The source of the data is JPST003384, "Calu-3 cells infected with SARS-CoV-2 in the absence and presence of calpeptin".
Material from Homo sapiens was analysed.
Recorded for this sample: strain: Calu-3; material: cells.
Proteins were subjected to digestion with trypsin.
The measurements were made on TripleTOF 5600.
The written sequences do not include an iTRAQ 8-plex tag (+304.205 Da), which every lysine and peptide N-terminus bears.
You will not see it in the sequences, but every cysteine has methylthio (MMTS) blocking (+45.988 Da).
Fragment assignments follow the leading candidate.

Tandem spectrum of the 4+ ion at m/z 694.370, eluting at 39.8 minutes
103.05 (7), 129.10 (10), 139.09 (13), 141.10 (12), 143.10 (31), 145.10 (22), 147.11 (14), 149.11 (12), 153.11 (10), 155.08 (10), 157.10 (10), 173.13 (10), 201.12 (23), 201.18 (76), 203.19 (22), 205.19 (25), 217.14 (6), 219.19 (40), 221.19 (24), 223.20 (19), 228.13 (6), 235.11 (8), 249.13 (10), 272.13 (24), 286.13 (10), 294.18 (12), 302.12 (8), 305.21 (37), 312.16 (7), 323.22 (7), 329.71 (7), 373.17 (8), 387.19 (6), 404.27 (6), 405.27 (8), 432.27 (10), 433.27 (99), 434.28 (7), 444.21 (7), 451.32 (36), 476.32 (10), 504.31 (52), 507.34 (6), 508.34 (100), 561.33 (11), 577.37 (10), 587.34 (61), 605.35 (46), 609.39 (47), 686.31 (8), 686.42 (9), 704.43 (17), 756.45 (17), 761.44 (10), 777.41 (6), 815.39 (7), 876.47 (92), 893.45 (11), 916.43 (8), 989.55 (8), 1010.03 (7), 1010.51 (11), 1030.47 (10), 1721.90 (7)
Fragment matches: 451.32 -> y1 +K, 508.34 -> y2 +G, 609.39 -> y3 +T, 756.45 -> y4 +F, 893.45 -> y13^2, 433.27 -> b1 +Q, 504.31 -> b2 +A, 605.35 -> b3 +T, 704.43 -> b4 +V, 761.44 -> b5 +G, 876.47 -> b6 +D, 989.55 -> b7 +I, 1721.90 -> y13-CH4SO, 587.34 -> b3-H2O, 686.42 -> b4-H2O, 405.27 -> a1, 476.32 -> a2, 155.08 -> int PG, 228.13 -> int IN, 302.12 -> int PGM[Oxidation]
Assignment: QATVGDINTERPGM[Oxidation]LDFTGK
Probability: 98%
Also possible: none found
Modified residues: oxidation on M14
Calculated monoisotopic mass: 2773.4530 Da
Backbone bonds with an ion: 11 of 19
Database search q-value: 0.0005
Precursor neutral mass: 2773.451 Da